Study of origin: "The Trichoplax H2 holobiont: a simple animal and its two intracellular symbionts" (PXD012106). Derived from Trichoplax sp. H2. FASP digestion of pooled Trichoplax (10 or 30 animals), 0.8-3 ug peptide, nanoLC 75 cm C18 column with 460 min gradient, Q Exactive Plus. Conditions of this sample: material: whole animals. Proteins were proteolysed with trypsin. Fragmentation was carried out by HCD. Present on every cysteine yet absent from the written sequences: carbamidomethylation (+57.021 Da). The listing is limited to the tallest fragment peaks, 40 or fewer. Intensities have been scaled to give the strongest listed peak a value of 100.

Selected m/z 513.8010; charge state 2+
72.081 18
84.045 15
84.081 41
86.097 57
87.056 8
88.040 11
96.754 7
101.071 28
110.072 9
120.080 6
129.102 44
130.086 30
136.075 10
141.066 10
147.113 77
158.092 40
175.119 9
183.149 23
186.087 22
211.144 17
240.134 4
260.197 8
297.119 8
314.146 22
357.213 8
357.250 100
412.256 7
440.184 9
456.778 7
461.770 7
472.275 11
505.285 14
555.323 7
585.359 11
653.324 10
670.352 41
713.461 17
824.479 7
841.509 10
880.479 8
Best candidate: NAQKIDPIK (99%)
Modified residues: none
Elemental formula: C45H79N13O14
Calculated mass: 1025.5869 Da
Share of listed intensity explained: 89%
Bonds covered: 8 of 8
Peak labels:
| m/z | ion |
|---|---|
| 147.11 | y1 |
| 260.20 | y2 |
| 357.25 | y3 |
| 472.28 | y4 |
| 585.36 | y5 |
| 713.46 | y6 |
| 841.51 | y7 |
| 456.78 | y8++ |
| 186.09 | b2 |
| 314.15 | b3 |
| 555.32 | b5 |
| 670.35 | b6 |
| 880.48 | b8 |
| 129.10 | y1-H2O |
| 130.09 | y1-NH3 |
| 824.48 | y7-NH3 |
| 412.26 | y7-H2O++ |
| 297.12 | b3-NH3 |
| 653.32 | b6-NH3 |
| 87.06 | a1 |
| 158.09 | a2 |
| 505.29 | prec-NH3++ |
| 183.15 | int(PI-CO) |
| 211.14 | int(PI) |
| 357.21 | int(KID) |
| 84.05 | imm. Q-NH3 |
| 84.08 | imm. K-NH3 |
| 86.10 | imm. L/I |
| 88.04 | imm. D |
| 101.07 | imm. Q |